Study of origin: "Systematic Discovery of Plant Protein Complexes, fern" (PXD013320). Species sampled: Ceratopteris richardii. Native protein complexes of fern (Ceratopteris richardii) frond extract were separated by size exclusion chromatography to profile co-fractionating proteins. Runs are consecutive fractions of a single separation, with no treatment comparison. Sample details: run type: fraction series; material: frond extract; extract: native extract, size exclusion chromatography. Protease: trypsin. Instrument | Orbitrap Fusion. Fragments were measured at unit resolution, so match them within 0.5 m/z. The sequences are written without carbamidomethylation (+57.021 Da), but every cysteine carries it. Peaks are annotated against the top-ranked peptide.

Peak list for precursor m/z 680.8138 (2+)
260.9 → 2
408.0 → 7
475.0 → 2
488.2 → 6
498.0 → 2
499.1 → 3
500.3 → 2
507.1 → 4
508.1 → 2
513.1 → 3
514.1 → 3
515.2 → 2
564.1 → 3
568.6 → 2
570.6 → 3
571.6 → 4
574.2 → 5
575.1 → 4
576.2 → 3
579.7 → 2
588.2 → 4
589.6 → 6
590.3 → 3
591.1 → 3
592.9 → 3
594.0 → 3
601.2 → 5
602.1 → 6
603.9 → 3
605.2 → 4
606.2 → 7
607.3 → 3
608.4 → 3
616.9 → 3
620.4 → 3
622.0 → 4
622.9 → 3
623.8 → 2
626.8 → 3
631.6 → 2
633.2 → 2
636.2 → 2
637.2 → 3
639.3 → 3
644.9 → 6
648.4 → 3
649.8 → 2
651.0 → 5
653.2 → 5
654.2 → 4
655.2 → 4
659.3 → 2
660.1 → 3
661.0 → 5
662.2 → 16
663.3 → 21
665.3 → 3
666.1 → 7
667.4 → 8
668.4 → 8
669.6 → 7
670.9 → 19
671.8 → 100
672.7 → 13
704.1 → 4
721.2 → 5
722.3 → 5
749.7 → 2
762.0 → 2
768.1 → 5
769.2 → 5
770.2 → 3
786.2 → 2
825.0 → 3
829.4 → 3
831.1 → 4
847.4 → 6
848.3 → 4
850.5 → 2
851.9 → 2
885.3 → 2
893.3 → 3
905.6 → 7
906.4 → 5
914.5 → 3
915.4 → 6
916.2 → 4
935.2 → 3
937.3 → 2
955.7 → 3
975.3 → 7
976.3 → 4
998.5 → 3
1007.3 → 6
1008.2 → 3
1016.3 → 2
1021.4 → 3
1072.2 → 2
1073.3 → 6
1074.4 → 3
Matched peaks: 260.9 [y2], 408.0 [y3], 507.1 [y4], 671.8 [parent-H2O 2+], 768.1 [y6], 1016.3 [y8], 1073.3 [y9], 1074.4 [y9 isotope]
Call: ASEGTFNFVM(+15.99)NK (prob. 0.99)
Formula: C59H89N15O20S
Monoisotopic mass: 1359.6129 Da
Mass error: +0.1 ppm
Protein match: Saccharopine dehydrogenase NADP binding domain-containing protein (KP509_05G061700, A0A8T2UPC1)
Taxon: Ceratopteris richardii
Neutral mass: 1359.613 Da
Residues the ladder does not order: A1-E3, T5-F6, N7-F8, N11-K12